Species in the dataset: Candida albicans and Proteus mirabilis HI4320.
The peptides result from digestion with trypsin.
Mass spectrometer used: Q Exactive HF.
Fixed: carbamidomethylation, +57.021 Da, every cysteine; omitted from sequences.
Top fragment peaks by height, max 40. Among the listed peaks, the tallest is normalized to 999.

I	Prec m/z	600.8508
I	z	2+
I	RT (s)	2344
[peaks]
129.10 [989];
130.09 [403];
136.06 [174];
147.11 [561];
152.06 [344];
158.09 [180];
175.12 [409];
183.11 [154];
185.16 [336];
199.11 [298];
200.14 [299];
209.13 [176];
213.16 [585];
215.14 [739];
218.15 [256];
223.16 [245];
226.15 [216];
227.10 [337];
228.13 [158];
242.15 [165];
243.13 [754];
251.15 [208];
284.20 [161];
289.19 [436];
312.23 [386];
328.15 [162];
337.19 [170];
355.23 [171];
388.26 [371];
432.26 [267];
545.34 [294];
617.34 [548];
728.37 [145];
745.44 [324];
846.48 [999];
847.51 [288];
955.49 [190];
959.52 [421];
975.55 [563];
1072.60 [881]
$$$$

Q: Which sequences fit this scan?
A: {"KPETSLLLSGR": "99%"}

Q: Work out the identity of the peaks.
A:
- y1-NH3, 158.09
- y1, 175.12
- b2-NH3, 209.13
- b2, 226.15
- internal-PET, 328.15
- b3-H2O, 337.19
- y4, 432.26
- y5, 545.34
- y9, 975.55
- y10, 1072.60

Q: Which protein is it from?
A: Cystathionine beta-lyase (metC, B4F2Y6, Proteus mirabilis), residues 5 to 15.